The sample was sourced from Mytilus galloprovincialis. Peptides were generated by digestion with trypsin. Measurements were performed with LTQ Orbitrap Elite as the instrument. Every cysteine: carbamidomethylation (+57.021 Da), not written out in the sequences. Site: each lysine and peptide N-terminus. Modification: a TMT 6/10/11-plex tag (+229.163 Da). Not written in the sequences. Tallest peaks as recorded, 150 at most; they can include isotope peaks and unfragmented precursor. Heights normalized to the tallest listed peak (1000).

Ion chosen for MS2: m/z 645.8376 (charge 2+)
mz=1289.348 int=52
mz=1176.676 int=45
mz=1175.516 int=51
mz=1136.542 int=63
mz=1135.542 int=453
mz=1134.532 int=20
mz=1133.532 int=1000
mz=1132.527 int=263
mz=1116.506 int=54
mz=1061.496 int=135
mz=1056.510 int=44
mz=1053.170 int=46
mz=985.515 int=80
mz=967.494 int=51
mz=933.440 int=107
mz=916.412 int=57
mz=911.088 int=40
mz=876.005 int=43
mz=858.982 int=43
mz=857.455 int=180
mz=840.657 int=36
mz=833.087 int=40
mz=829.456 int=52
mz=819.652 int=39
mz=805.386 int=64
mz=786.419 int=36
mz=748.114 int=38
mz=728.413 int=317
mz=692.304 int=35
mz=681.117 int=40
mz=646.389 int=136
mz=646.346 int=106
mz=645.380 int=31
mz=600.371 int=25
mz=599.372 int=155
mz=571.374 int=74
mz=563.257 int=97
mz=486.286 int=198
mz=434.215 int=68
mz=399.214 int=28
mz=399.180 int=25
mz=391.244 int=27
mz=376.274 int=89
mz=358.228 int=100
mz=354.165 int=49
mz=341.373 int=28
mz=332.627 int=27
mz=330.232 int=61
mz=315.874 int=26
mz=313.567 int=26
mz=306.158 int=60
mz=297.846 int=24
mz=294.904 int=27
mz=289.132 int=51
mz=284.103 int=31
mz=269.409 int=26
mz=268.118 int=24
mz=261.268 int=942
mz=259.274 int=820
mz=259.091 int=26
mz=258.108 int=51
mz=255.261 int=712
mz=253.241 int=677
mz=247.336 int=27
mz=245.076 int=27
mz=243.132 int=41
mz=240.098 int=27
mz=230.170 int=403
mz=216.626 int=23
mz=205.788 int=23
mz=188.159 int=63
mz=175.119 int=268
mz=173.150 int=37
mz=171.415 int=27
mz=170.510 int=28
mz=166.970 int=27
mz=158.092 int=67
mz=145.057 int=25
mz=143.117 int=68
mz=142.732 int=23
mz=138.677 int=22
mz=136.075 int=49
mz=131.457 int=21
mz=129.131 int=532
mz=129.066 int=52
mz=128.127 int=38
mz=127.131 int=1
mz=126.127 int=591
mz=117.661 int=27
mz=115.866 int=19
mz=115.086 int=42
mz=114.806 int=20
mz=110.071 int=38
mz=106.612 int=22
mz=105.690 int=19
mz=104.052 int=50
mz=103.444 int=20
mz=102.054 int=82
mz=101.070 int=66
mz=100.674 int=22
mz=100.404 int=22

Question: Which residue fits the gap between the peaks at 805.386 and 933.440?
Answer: A residue mass of 128.059, that of glutamine (Q), matches the observed gap of 128.054.

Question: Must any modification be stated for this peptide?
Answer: No reportable modification.

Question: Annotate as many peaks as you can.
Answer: 175.119 y1, 306.158 y2, 434.215 y3, 563.257 y4, 692.304 y5, 805.386 y6, 933.440 y7, 358.228 b1, 486.286 b2, 599.372 b3, 728.413 b4, 857.455 b5, 985.515 b6, 158.092 y1-NH3, 289.132 y2-NH3, 916.412 y7-NH3, 967.494 b6-H2O, 330.232 a1, 571.374 a3, 829.456 a5, 101.070 immonium Q, 102.054 immonium E, 104.052 immonium M, 230.170 intact tag, 126.127 tag reporter, 127.131 tag reporter, 128.127 tag reporter, 129.131 tag reporter, 600.371 b3+i

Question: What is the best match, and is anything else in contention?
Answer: {"QQLEEQMR": "99%"}

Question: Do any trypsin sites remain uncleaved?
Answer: No missed cleavages.

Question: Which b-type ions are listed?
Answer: b1, b2, b3, b4, b5 and b6.

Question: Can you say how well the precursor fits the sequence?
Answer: Calc. m/z 645.8373, error +0.4 ppm.